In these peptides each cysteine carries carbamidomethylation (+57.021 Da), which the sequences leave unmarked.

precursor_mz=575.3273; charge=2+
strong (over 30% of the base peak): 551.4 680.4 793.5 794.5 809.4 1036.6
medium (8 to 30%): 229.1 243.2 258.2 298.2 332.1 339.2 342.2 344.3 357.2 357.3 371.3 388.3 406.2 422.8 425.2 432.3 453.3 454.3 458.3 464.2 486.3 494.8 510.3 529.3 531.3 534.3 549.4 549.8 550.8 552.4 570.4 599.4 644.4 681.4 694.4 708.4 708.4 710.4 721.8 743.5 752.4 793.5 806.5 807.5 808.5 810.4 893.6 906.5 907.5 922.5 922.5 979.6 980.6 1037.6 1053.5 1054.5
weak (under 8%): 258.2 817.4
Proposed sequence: IGSVIEYQIK, very high, 99%
Modified residues: none
Elemental formula: C53H88N12O16
Calculated monoisotopic mass: 1148.6441 Da
Precursor mass error: -3.5 ppm
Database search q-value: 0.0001
From protein: Maintenance of mitochondrial morphology protein 1 (MMM1, P41800)
Location: 382-391
Stretches of unproven order: Q8-K10
Fragment assignments: 388.3 -> y3, 551.4 -> y4, 680.4 -> y5, 793.5 -> y6, 979.6 -> y8, 1036.6 -> y9, 258.2 -> b3, 357.2 -> b4, 599.4 -> b6, 243.2 -> y2-NH3, 371.3 -> y3-NH3, 534.3 -> y4-NH3, 339.2 -> b4-H2O, 552.4 -> y4 isotope, 681.4 -> y5 isotope, 794.5 -> y6 isotope, 1037.6 -> y9 isotope

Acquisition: Sample from Saccharomyces cerevisiae. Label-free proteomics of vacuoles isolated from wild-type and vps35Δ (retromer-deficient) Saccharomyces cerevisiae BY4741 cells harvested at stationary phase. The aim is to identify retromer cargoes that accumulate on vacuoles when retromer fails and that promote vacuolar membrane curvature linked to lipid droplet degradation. Sample conditions: strain: BY4741; material: isolated vacuoles; genotype: vps35 deletion; time: stationary phase. Digestion enzyme: trypsin. MS2 resolution: low (0.5 m/z tolerance).